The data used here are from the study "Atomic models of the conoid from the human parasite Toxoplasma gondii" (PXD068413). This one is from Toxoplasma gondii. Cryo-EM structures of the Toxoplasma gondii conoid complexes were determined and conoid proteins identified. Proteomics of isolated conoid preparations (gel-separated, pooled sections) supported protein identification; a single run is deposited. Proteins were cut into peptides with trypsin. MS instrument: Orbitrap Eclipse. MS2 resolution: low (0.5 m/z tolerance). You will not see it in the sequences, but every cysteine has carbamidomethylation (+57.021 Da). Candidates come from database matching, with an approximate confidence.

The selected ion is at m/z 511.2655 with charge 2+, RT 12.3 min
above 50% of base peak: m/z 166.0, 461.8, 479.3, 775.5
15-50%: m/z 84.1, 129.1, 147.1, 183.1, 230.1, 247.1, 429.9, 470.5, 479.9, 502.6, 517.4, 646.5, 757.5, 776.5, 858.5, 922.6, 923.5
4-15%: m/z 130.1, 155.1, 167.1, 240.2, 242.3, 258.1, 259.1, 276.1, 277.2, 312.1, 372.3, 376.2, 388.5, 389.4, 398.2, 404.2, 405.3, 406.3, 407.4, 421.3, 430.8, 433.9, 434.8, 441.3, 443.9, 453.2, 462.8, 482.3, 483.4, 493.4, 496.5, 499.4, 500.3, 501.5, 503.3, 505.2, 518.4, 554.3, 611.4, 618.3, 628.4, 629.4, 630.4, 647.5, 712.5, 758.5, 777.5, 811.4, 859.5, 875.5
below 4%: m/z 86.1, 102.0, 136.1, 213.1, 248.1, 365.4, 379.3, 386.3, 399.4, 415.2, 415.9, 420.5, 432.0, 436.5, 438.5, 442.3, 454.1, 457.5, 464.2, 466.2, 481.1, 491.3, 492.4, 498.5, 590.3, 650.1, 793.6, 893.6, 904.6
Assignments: 147.1: y1+; 276.1: y2+; 404.2: y3+; 517.4: y4+; 646.5: y5+; 775.5: y6+; 922.6: y7+; 461.8: y7++; 247.1: b2+; 376.2: b3+; 505.2: b4+; 618.3: b5+; 875.5: b7+; 129.1: y1-H2O+; 258.1: y2-H2O+; 386.3: y3-H2O+; 499.4: y4-H2O+; 628.4: y5-H2O+; 629.4: y5-NH3+; 757.5: y6-H2O+; 904.6: y7-H2O+; 230.1: b2-NH3+; 858.5: b7-NH3+; 590.3: a5+; 502.6: precursor-H2O++; 86.1: Imm-L/I; 405.3: y3+ iso1; 518.4: y4+ iso1; 630.4: y5-NH3+ iso1; 647.5: y5+ iso1; 776.5: y6+ iso1; 859.5: b7-NH3+ iso1; 923.5: y7+ iso1
Best candidate: VM(+15.99)EELKEK
P(correct): 99%
Modified residues: oxidation on M2
Molecular formula: C43H76N10O16S
Theoretical neutral mass: 1020.5161 Da
Precursor error: +0.3 ppm
Backbone bonds with an ion: 7 of 7
Source protein: Microneme protein MIC10 (MIC10, A0A125YLT9)
Organism: Toxoplasma gondii
Precursor neutral mass: 1020.516 Da